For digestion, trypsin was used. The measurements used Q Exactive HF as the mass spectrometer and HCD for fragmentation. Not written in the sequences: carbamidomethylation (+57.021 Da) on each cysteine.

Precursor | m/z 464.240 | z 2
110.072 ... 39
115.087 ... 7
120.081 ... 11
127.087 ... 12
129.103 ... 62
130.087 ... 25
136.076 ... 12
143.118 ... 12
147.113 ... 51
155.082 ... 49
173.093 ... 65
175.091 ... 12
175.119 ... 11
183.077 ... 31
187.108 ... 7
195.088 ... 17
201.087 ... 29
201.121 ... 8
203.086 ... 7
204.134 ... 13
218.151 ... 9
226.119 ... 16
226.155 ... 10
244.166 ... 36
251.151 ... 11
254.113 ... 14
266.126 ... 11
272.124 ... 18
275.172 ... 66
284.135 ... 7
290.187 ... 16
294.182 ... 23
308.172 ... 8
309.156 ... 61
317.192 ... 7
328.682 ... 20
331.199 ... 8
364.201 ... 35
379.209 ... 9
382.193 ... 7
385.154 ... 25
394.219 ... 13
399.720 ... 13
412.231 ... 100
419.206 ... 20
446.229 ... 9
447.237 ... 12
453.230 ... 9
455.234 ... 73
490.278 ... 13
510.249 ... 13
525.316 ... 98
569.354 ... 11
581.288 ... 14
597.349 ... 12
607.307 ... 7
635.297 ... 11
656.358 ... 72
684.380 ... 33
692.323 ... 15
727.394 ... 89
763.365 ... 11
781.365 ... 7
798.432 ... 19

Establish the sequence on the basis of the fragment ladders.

Charge 2+ and m/z 464.240 put the neutral mass of the precursor at 926.465 Da.

y ions read from the C-terminal end; the starting point is water plus a proton (19.018):
y1 147.113: +128.095 = K
y2 218.151: +71.038 = A
y3 275.172: +57.021 = G
y4 412.231: +137.059 = H
y5 525.316: +113.085 = L/I
y6 656.358: +131.042 = M
y7 727.394: +71.036 = A
y8 798.432: +71.038 = A
Delta mass, final y ion to intact peptide (MH+): 129.04 = E

Take a proton (1.007) as the start and read the b series from the N-terminus:
b2 201.087: +200.080 = a gap that may be A + E (this step gives no order)
b3 272.124: +71.037 = A
b 781.365: +509.241 = a stretch of undetermined residues
From: last b ion; to: whole peptide (MH+ - H2O); difference: 128.10 = K

The spectrum matches EAAMLHGAK, whose calculated mass is 926.464 Da. Telling L from I takes more than these masses.

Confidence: 0.99
Fragment matches:
- 110.072: Imm-H
- 129.103: y1-H2O
- 130.087: y1-NH3
- 147.113: y1
- 173.093: a2
- 175.091: int(AM-CO)
- 183.077: b2-H2O
- 195.088: int(HG)
- 201.087: b2
- 201.121: y2-NH3
- 203.086: int(AM)
- 218.151: y2
- 251.151: int(LH)
- 254.113: b3-H2O
- 266.126: int(HGA)
- 272.124: b3
- 275.172: y3
- 308.172: int(LHG)
- 328.682: y6++
- 364.201: y7++
- 379.209: int(LHGA)
- 382.193: int(MLH)
- 385.154: b4-H2O
- 394.219: y4-H2O
- 399.720: y8++
- 412.231: y4
- 453.230: int(AMLH)
- 455.234: prec-H2O++
- 525.316: y5
- 635.297: b6-H2O
- 656.358: y6
- 692.323: b7-H2O
- 727.394: y7
- 763.365: b8-H2O
- 781.365: b8
- 798.432: y8